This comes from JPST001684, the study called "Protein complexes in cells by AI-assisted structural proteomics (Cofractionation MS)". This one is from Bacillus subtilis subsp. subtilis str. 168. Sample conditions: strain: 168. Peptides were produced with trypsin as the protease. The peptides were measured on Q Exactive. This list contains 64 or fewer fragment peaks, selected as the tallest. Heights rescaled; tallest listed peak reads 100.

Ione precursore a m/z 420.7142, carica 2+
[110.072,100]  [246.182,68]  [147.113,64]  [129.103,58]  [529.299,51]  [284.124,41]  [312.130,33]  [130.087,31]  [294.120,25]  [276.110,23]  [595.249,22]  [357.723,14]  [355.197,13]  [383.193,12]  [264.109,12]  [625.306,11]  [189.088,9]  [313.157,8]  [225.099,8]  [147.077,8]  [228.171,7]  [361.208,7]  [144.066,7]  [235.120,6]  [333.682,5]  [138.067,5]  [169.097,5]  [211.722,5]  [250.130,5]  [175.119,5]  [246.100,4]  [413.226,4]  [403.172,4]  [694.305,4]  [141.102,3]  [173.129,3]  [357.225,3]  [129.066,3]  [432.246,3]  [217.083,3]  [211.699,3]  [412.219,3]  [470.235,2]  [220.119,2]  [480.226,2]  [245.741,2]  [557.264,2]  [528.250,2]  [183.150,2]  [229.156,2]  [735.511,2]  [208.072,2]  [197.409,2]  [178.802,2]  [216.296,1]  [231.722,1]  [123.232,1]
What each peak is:
H immonium	110.072
y2	246.182
y1	147.113
y1-H2O	129.103
y5	529.299
internal PAD	284.124
b3	312.130
y1-NH3	130.087
b3-H2O	294.120
b6	595.249
internal PADV	383.193
internal SH	225.099
a2	147.077
y2-H2O	228.171
y3	361.208
internal HP	235.120
y6++	333.682
internal PA	169.097
internal PA-CO	141.102
y4	432.246
b5	480.226
y2-NH3	229.156
Assignment: SSHPADVK
Certainty: secure
Modified residues: none
Formula: C35H57N11O13
Monoisotopic mass: 839.4137 Da
Error: +0.1 ppm
Intensity explained: 77%
Bonds covered: 6 of 7
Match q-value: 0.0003
Protein match: 6-phospho-beta-glucosidase GmuD (gmuD, O05508)
Organism: Bacillus subtilis
Observed mass: 839.414 Da